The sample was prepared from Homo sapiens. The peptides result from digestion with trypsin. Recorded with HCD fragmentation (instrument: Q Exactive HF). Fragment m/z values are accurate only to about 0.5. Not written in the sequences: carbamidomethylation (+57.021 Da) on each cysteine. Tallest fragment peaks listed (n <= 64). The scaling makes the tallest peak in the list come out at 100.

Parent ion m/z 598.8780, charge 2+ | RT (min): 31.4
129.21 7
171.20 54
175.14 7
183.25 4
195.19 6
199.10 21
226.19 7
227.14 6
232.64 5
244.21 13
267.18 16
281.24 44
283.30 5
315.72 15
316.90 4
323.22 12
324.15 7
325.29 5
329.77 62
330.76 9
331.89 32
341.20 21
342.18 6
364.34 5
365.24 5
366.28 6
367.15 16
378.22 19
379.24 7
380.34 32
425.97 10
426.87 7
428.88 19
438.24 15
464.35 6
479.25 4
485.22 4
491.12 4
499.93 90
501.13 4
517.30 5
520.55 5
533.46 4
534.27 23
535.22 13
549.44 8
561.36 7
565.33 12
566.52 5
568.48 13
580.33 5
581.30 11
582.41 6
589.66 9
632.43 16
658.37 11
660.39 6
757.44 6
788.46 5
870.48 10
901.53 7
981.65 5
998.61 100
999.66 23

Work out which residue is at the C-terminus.
Lysine, K.

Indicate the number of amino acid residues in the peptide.
A total of 11 residues.

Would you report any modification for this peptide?
None to report.

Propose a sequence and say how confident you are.
* VVPLRPPPPPK - 99%

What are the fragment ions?
m/z 171.20: a2
m/z 199.10: b2
m/z 226.19: y2-H2O
m/z 244.21: y2
m/z 323.22: y3-H2O
m/z 331.89: b6++
m/z 341.20: y3
m/z 380.34: b7++
m/z 428.88: b8++
m/z 438.24: y4
m/z 499.93: y9++
m/z 549.44: y10++
m/z 565.33: b5
m/z 566.52: b5 iso1
m/z 589.66: precursor-H2O++
m/z 632.43: y6
m/z 788.46: y7
m/z 901.53: y8
m/z 981.65: y9-NH3
m/z 998.61: y9
m/z 999.66: y9 iso1

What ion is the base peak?
You are looking at y9 at m/z 998.61, which corresponds to the last 9 residues (PLRPPPPPK), charge 1+.

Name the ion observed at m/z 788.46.
Identity of m/z 788.46: y7 - the last 7 residues (RPPPPPK), charge 1+.

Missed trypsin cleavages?
No, none.

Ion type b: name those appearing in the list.
b2, b5, b6, b7 and b8.